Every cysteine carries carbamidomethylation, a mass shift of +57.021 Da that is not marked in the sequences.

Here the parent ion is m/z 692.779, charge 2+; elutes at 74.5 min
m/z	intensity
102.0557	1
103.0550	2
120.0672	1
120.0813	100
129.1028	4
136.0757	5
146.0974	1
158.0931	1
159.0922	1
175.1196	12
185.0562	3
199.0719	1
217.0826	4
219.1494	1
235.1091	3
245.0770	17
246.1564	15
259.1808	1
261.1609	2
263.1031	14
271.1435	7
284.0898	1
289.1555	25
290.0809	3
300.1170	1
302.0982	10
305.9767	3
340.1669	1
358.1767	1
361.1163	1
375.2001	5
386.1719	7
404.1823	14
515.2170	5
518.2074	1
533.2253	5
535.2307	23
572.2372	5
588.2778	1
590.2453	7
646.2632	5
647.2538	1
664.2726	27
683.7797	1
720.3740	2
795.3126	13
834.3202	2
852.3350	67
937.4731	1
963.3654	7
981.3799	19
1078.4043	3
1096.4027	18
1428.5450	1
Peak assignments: 175.12 is y1 +R, 246.16 is y2 +A, 375.20 is y3 +E, 535.23 is y4 +C, 664.27 is y5 +E, 795.31 is y6 +M, 852.34 is y7 +G, 981.38 is y8 +E, 1096.40 is y9 +D, 289.16 is b2 +(+27.99)-LF, 404.18 is b3 +D, 533.23 is b4 +E, 590.25 is b5 +G, 158.09 is y1-NH3, 358.18 is y3-NH3, 518.21 is y4-NH3, 646.26 is y5-H2O, 834.32 is y7-H2O, 963.37 is y8-H2O, 1078.40 is y9-H2O, 271.14 is b2-H2O, 386.17 is b3-H2O, 515.22 is b4-H2O, 572.24 is b5-H2O, 261.16 is a2, 683.78 is precursor-H2O++, 217.08 is int(DE-CO), 235.11 is int(FD-CO), 245.08 is int(DE), 263.10 is int(FD), 284.09 is int(DEG-H2O), 290.08 is int(EC), 302.10 is int(DEG), 361.12 is int(CEA), 102.06 is imm(E), 120.08 is imm(F)
Proposed sequence: (+27.99)-LFDEGMECEAR (confidence 80%)
Observed mass: 1383.543 Da

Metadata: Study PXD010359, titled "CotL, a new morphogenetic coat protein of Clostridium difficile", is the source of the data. Organism: Clostridioides difficile 630. Enzymatic digestion was performed using trypsin. Fragmentation by HCD; spectra measured on Q Exactive HF.